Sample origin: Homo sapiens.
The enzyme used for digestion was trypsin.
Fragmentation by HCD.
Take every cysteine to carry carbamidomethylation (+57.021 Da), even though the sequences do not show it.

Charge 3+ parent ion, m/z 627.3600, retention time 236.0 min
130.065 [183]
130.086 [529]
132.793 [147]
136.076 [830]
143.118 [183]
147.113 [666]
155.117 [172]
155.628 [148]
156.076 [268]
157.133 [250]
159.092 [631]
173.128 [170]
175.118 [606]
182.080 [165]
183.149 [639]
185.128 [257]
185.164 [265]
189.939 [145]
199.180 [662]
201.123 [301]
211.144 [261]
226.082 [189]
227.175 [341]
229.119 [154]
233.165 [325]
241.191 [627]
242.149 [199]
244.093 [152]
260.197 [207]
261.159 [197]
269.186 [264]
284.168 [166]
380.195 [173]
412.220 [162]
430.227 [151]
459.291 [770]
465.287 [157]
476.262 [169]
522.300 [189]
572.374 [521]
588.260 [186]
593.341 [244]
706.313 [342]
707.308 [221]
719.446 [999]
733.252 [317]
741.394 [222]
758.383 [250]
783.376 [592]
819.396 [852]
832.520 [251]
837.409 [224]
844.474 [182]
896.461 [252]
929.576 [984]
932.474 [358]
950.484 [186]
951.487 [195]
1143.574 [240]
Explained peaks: 147.113 = y_1 +K, 260.197 = y_2 +L, 459.291 = y_4 +AQ, 572.374 = y_5 +L, 719.446 = y_6 +F, 832.520 = y_7 +L, 929.576 = y_8 +P, 465.287 = y_8^2, 244.093 = b_2 +EN, 837.409 = b_7, 950.484 = b_8 +L, 130.086 = y_1-NH3, 226.082 = b_2-H2O, 706.313 = b_6-H2O, 707.308 = b_6-NH3, 819.396 = b_7-H2O, 932.474 = b_8-H2O, 951.487 = b_8 13C
Candidate sequences:
* ENTIEHLLPLFLAQLK via the M+1 peak: 90%
Molecular formula: C88H143N21O24
Monoisotopic mass: 1878.0615 Da
Species: Homo sapiens
Neutral mass: 1879.058 Da (M+1 peak)
Stretches of unproven order: E1-N2, T3-L7, A13-Q14